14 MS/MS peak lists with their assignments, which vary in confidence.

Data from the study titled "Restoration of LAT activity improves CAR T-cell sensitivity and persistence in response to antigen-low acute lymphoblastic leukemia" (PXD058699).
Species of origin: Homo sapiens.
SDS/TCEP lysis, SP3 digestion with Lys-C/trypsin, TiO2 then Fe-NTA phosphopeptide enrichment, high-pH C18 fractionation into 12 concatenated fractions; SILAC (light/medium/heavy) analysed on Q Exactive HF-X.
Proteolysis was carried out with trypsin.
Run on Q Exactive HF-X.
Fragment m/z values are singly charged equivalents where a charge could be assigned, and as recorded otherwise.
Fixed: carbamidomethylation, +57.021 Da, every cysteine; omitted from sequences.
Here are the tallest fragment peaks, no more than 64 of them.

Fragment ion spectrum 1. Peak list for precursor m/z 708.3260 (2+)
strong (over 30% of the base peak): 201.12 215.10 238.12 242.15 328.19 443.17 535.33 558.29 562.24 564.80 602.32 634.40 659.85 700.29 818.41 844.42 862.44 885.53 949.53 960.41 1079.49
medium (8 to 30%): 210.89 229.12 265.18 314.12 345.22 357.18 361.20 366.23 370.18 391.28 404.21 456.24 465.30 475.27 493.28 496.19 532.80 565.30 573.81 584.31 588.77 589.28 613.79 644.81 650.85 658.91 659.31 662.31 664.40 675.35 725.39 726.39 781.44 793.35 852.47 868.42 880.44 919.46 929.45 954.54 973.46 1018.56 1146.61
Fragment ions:
* 960.41 = y8+
* 862.44 = y8-H3PO4+
* 215.10 = b2+
* 700.29 = y6+
* 328.19 = b3+
* 404.21 = y4-H3PO4+
* 456.24 = b4+
Candidates:
* VDLQPYPTSS(+79.97)TK (confidence 0.30)
* VDLQPYPTS(+79.97)STK (confidence 0.30)
* VDLQPYPTSST(+79.97)K (confidence 0.20)

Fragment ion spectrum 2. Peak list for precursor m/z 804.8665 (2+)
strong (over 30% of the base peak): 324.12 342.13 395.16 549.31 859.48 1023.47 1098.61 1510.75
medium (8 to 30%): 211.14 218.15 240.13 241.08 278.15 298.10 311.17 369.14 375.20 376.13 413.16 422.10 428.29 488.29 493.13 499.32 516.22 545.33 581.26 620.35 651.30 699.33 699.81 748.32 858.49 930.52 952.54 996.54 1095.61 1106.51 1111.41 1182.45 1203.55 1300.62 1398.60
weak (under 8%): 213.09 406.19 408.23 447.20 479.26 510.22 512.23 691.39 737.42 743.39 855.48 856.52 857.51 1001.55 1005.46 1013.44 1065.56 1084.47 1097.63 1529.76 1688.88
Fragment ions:
* 1023.47 = y10+
* 488.29 = b5-H3PO4+
* 699.33 = y14-H3PO4++
* 1106.51 = y11-H3PO4+
* 748.32 = y14++
* 1203.55 = b12+
* 211.14 = b2+
* 1398.60 = y13+
* 1300.62 = y13-H3PO4+
* 512.23 = y10++
* 1005.46 = y10-H2O+
* 406.19 = y3+
Candidates:
* LPPPT(+79.97)PPGPPGDACR (confidence 0.90)
Precursor mass error: +1.1 ppm
Share of listed intensity explained: 18%
Order not fixed by the main ion series: P3-T5, P6-D12, A13-R15

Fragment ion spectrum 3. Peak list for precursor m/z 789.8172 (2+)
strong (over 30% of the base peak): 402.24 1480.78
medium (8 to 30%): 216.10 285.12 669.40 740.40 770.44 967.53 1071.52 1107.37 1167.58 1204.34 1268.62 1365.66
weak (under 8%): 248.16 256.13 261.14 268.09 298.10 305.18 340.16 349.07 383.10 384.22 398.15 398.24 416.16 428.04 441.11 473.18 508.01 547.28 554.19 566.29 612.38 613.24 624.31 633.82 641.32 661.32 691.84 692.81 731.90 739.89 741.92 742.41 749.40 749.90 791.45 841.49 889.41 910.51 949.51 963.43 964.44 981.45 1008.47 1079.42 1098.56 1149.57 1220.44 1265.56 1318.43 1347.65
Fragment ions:
* 402.24 = y4+
* 967.53 = y11-H3PO4+
* 669.40 = y7+
* 770.44 = y8+
* 285.12 = b3-H3PO4+
* 216.10 = b2+
* 1098.56 = y12-H3PO4+
* 841.49 = y9+
* 910.51 = y10-H3PO4+
* 384.22 = y4-H2O+
* 612.38 = y6+
* 383.10 = b3+
* 256.13 = internal TGP
* 305.18 = y3+
* 416.16 = b4-H3PO4+
* 248.16 = y2+
* 473.18 = b5-H3PO4+
* 1265.56 = y13-H3PO4+
* 1008.47 = y10+
* 1079.42 = b11-H3PO4+
Candidates:
* TNS(+79.97)MGS(+79.97)ATGPLPGTK (confidence 0.98)
Precursor mass error: +0.0 ppm
Share of listed intensity explained: 38%
Order not fixed by the main ion series: T1-N2, M4-G5, P10-L11, T14-K15

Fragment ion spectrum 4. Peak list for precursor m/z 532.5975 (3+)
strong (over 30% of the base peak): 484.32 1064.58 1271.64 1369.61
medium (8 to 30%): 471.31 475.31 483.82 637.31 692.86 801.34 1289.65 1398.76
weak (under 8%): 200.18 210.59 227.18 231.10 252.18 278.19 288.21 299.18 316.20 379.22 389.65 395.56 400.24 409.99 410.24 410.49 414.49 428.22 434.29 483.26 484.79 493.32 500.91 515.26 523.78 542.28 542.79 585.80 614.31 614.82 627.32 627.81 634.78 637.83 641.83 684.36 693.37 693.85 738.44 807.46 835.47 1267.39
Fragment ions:
* 1271.64 = y11-H3PO4+
* 1369.61 = y11+
* 692.86 = y12-H3PO4++
* 471.31 = y4+
* 227.18 = b2+
* 585.80 = y10-H3PO4++
* 634.78 = y10++
* 542.28 = y9-H3PO4++
Candidates:
* LITSEEERS(+79.97)PAKR (confidence 0.85)
Precursor mass error: -0.6 ppm
Share of listed intensity explained: 34%
Order not fixed by the main ion series: S4-S9, P10-R13

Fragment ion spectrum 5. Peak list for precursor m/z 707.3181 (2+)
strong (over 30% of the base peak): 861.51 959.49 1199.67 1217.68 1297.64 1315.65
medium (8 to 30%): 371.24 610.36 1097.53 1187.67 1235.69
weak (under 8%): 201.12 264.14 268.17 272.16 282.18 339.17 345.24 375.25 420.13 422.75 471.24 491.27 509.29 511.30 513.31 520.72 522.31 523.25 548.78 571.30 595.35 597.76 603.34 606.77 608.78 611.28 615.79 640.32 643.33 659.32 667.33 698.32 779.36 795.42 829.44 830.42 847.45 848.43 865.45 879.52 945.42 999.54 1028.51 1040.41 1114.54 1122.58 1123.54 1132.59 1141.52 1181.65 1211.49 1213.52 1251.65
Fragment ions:
* 861.51 = y8-H3PO4+
* 959.49 = y8+
* 371.24 = y3+
* 201.12 = b2+
* 945.42 = b9-H3PO4+
* 1028.51 = y9-H3PO4+
* 511.30 = y5-H3PO4+
* 471.24 = y8-H2O++
* 698.32 = p-H2O++
* 1141.52 = b11-H3PO4+
* 1213.52 = y10+
Candidates:
* LSSS(+79.97)PPRAS(+79.97)PVR (confidence 0.85)
* LSS(+79.97)SPPRAS(+79.97)PVR (confidence 0.10)
Precursor mass error: +0.1 ppm
Share of listed intensity explained: 20%
Order not fixed by the main ion series: L1-S2, S3-S4, P5-S9, P10-R12

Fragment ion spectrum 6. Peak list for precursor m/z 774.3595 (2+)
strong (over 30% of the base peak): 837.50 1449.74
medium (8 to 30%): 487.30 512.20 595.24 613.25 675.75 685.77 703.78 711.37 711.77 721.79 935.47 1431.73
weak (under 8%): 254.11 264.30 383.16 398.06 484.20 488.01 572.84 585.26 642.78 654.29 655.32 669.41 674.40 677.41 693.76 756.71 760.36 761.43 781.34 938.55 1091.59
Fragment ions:
* 613.25 = b6+
* 935.47 = y10+
* 595.24 = b6-H2O+
* 1091.59 = y12+
Candidates:
* T(+79.97)AFGVGGRTAFGGGGR (confidence 0.30)
* TAFGVGGRT(+79.97)AFGGGGR (confidence 0.25)

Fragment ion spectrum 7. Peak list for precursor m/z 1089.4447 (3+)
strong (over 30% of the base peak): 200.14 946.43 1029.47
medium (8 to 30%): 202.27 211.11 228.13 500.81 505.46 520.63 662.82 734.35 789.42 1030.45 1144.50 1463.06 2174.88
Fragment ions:
* 200.14 = a2+
* 946.43 = y9+
* 1029.47 = y10-H3PO4+
* 228.13 = b2+
* 2174.88 = y19+
* 734.35 = y7+
* 1463.06 = y25++
* 211.11 = b2-NH3+
Candidates:
* NINDDFEMIDCDLEDATKT(+79.97)PDCSSGPVK (confidence 0.55)

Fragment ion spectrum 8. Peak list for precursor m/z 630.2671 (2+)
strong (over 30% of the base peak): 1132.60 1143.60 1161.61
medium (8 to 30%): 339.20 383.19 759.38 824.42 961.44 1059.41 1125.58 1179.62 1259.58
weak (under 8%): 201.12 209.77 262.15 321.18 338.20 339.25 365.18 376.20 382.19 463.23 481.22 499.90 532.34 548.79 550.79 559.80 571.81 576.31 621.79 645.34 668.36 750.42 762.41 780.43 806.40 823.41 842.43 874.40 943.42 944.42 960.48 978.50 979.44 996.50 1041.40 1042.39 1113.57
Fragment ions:
* 961.44 = y9-H3PO4+
* 1059.41 = y9+
* 759.38 = y7-H3PO4+
* 463.23 = y4+
* 201.12 = b2+
* 874.40 = y8-H3PO4+
* 576.31 = y5+
* 645.34 = y6-H3PO4+
* 376.20 = y3+
* 481.22 = y9-H3PO4++
* 1041.40 = y9-H2O+
* 262.15 = y2+
* 1042.39 = y9-NH3+
Candidates:
* TVSDNS(+79.97)LSNSR (confidence 0.98)
Precursor mass error: +0.5 ppm
Share of listed intensity explained: 18%
Order not fixed by the main ion series: T1-V2, S3-S6, S10-R11

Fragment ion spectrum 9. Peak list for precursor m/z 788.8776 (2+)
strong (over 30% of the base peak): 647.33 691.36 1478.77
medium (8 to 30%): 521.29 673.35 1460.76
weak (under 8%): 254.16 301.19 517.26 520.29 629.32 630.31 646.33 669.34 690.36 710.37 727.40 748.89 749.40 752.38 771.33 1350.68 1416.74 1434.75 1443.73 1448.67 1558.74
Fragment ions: no assignments
Candidates: no peptide assigned

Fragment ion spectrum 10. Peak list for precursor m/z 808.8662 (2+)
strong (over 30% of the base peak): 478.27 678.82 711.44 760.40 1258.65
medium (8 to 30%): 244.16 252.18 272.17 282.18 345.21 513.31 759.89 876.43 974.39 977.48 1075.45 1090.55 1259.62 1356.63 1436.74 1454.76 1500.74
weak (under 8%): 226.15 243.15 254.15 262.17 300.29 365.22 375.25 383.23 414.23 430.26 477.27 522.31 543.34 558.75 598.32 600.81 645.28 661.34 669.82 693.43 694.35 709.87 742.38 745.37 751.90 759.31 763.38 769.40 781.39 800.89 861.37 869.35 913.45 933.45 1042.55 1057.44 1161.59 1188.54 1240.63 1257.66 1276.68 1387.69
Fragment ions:
* 759.89 = p-H3PO4++
* 272.17 = y2+
* 763.38 = y7-H3PO4+
* 254.15 = b3-H2O+
* 861.37 = y7+
* 522.31 = b5+
Candidates:
* ASLLHSM(+15.99)PTHSS(+79.97)PR (confidence 0.30)
* ASLLHS(+79.97)M(+15.99)PTHSSPR (confidence 0.20)
* ASLLHSM(+15.99)PTHS(+79.97)SPR (confidence 0.05)

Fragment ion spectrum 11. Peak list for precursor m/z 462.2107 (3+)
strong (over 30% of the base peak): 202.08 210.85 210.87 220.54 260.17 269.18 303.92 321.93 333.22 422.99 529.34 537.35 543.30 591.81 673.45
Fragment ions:
* 529.34 = y5+
* 333.22 = y3+
* 202.08 = b2+
Candidates:
* SNM(+15.99)S(+79.97)PDKPVSVK (confidence 0.85)
* S(+79.97)NM(+15.99)SPDKPVSVK (confidence 0.05)
Precursor mass error: -0.2 ppm
Share of listed intensity explained: 25%
Order not fixed by the main ion series: S1-N2, M3-K7, P8-V9, S10-K12

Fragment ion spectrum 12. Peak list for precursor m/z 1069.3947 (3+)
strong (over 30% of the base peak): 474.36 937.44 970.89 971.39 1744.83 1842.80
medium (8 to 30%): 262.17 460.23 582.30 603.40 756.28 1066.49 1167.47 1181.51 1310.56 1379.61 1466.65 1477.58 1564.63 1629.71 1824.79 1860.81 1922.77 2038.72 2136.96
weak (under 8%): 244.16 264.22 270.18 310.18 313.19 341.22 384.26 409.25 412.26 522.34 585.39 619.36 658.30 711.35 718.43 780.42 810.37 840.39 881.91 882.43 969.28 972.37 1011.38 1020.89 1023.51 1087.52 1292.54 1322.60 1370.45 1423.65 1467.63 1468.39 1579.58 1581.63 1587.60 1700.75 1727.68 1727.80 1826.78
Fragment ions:
* 937.44 = y7+
* 1181.51 = y9+
* 1310.56 = y10+
* 582.30 = y4+
* 1066.49 = y8+
* 711.35 = y5+
* 1423.65 = y11+
* 1292.54 = y10-H2O+
* 840.39 = y6+
Candidates:
* VT(+79.97)DKDCNES(+79.97)TDNDELEDEPEEPFYR (confidence 0.40)
* VT(+79.97)DKDCNEST(+79.97)DNDELEDEPEEPFYR (confidence 0.25)
* VTDKDCNES(+79.97)T(+79.97)DNDELEDEPEEPFYR (confidence 0.20)

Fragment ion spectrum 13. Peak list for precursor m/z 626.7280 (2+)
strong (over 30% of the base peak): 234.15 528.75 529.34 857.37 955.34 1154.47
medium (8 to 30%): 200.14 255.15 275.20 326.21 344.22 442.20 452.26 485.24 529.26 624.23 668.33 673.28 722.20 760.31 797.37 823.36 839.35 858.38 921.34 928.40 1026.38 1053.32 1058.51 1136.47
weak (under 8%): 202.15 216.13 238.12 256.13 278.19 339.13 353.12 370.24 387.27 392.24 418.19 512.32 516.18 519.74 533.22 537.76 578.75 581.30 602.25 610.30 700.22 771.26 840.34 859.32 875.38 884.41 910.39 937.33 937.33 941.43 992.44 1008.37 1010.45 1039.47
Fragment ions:
* 955.34 = y9-H3PO4+
* 234.15 = y2+
* 1053.32 = y9+
* 200.14 = b2+
* 1026.38 = y10-H3PO4+
* 921.34 = b9-H3PO4+
* 238.12 = internal APS-H2O
* 533.22 = y5-H3PO4+
* 1008.37 = b10-H3PO4+
* 700.22 = y6-H3PO4+
* 771.26 = y7-H3PO4+
* 256.13 = internal APS
* 418.19 = y4-H3PO4+
* 216.13 = y2-H2O+
* 516.18 = y4+
Candidates:
* KAPSAS(+79.97)DS(+79.97)DSK (confidence 0.75)
* KAPS(+79.97)ASDS(+79.97)DSK (confidence 0.20)

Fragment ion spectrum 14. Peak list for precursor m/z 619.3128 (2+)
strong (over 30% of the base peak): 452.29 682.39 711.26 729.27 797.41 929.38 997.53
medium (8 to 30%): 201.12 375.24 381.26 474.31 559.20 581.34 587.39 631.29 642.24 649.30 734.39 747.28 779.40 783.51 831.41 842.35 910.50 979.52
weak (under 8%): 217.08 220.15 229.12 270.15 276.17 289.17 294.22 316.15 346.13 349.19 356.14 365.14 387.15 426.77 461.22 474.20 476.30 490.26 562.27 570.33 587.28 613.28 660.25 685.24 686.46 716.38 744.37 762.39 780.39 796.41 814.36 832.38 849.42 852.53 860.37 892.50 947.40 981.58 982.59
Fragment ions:
* 783.51 = y7+
* 587.39 = y5+
* 375.24 = y3+
* 474.31 = y4+
* 981.58 = y9-H3PO4+
* 426.77 = y8-H3PO4++
* 852.53 = y8-H3PO4+
* 686.46 = y6+
* 570.33 = p-H3PO4++
* 276.17 = y2+
Candidates:
* SAES(+79.97)PVLVVTR (confidence 0.90)
Precursor mass error: -0.4 ppm
Share of listed intensity explained: 9%
Order not fixed by the main ion series: S1-S4, T10-R11